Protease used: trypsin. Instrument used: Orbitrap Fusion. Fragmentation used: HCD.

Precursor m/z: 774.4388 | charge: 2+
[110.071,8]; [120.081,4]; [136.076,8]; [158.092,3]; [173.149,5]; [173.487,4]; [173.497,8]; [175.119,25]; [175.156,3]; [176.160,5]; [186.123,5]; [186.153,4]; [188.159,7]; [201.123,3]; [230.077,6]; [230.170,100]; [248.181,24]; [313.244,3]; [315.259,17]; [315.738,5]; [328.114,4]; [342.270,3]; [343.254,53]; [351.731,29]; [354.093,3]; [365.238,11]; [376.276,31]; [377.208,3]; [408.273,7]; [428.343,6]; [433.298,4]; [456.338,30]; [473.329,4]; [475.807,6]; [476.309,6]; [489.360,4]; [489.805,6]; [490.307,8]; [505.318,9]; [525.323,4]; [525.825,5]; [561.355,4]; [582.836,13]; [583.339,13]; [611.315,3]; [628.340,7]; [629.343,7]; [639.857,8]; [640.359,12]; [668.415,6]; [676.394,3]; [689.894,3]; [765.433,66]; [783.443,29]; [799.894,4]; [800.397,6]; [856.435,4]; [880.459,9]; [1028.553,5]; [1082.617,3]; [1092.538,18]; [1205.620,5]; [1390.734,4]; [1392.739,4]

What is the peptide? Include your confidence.
[+229.1629]-LLPDDPYEK[+229.1629]
Confidence: near certain

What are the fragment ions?
376.276 (y1 +K[+229.1629]) | 505.318 (y2 +E) | 765.433 (y4 +PY) | 880.459 (y5 +D) | 1092.538 (y7 +PD) | 1205.620 (y8 +L) | 343.254 (b1 +[+229.1629]-L) | 456.338 (b2 +L) | 668.415 (b4 +PD) | 783.443 (b5 +D) | 315.259 (a1) | 428.343 (a2) | 328.114 (int PDD) | 136.076 (Y immonium) | 230.170 (intact tag)

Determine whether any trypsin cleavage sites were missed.
None were missed.